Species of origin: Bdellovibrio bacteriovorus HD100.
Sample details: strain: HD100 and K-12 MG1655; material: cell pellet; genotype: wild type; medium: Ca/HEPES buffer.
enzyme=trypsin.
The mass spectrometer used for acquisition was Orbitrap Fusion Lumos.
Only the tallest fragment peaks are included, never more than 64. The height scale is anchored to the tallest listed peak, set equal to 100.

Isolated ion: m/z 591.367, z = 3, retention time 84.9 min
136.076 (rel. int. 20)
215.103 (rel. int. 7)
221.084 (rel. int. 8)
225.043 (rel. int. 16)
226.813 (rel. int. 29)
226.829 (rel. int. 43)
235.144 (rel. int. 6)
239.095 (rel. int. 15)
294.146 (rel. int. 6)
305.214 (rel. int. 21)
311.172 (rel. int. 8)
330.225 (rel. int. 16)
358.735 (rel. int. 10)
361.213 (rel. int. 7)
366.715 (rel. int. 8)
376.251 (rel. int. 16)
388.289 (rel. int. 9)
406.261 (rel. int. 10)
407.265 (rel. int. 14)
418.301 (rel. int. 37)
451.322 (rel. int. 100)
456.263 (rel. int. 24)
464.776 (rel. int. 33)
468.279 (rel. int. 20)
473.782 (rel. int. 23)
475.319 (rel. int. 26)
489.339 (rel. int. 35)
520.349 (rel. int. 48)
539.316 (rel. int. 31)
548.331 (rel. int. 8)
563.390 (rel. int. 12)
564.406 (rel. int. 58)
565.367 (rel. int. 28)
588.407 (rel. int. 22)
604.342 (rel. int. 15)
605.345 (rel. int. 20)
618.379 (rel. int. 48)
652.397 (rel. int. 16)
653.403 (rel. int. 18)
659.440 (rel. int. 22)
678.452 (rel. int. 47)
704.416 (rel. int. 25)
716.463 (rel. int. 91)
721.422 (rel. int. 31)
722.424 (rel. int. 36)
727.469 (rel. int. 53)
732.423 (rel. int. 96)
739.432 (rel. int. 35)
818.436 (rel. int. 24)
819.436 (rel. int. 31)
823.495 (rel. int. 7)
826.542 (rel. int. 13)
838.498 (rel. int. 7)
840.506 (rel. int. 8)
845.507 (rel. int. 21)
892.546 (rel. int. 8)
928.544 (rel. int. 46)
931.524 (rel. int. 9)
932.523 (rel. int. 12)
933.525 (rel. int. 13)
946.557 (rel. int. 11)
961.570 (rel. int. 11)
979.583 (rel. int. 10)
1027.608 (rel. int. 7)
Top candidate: (+304.21)-LAENLTVYLK(+304.21)
Reliability: 0.99
PTMs: a TMTpro tag on the N-terminus and a TMTpro tag on K10
Monoisotopic mass: 1771.0741 Da
Explained intensity: 36%
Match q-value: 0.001
Organism: Bdellovibrio bacteriovorus
Neutral mass: 1771.079 Da
Order taken from the database: none
Assignments: Imm-Y at 136.076 | intact tag at 305.214 | b1 at 418.301 | y1 at 451.322 | b2 at 489.339 | y2 at 564.406 | b3 at 618.379 | y3 at 727.469 | b4 at 732.423 | y4 at 826.542 | b5 at 845.507 | b6-H2O at 928.544 | b6 at 946.557 | b7-H2O at 1027.608